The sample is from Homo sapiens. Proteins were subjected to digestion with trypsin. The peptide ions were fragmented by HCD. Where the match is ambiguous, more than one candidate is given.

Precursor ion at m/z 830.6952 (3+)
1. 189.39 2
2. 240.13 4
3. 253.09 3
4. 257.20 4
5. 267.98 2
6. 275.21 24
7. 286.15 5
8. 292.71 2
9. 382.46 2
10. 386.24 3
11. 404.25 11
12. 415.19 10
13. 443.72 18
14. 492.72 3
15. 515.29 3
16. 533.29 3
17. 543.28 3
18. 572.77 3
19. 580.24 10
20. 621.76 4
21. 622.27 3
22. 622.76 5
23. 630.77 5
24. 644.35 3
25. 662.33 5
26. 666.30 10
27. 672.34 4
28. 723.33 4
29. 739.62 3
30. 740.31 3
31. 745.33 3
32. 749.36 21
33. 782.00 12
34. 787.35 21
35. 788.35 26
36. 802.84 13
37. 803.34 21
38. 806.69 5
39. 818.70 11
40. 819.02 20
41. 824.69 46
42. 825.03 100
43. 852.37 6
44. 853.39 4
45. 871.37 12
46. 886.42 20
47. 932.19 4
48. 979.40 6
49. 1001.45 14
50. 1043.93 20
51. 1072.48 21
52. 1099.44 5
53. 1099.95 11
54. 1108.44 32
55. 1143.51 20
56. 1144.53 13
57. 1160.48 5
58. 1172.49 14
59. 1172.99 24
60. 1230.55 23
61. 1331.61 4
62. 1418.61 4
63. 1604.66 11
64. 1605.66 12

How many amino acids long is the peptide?
Peptide length = 21 residues.

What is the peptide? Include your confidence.
REEKEDEENTSAADHSEEEKK - 0.90

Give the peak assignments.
{"825.03": "precursor-NH3(3+)", "824.69": "precursor-H2O(3+)", "1108.44": "b19(2+)", "275.21": "y2", "1172.99": "b20(2+)+i", "1230.55": "y11", "1072.48": "y9", "787.35": "b6", "749.36": "y6", "803.34": "b14(2+)+i", "886.42": "y7", "1143.51": "y10", "1043.93": "b18(2+)", "443.72": "y7(2+)", "1001.45": "y8", "1172.49": "b20(2+)", "802.84": "b14(2+)", "1605.66": "b14+i", "871.37": "b15(2+)", "404.25": "y3", "1604.66": "b14", "1099.95": "b19-NH3(2+)", "415.19": "b3", "580.24": "b9(2+)", "666.30": "y12(2+)", "852.37": "y15(2+)", "979.40": "b17(2+)", "630.77": "b10(2+)", "1099.44": "b19-H2O(2+)", "286.15": "b2", "662.33": "y5", "257.20": "y2-H2O", "1418.61": "b12", "621.76": "b10-H2O(2+)", "1331.61": "y12", "672.34": "b5", "723.33": "y13(2+)", "622.27": "b10-NH3(2+)", "515.29": "y4-H2O", "543.28": "b4", "386.24": "y3-H2O", "253.09": "int. DH", "745.33": "b13(2+)", "492.72": "y8-NH3(2+)", "533.29": "y4"}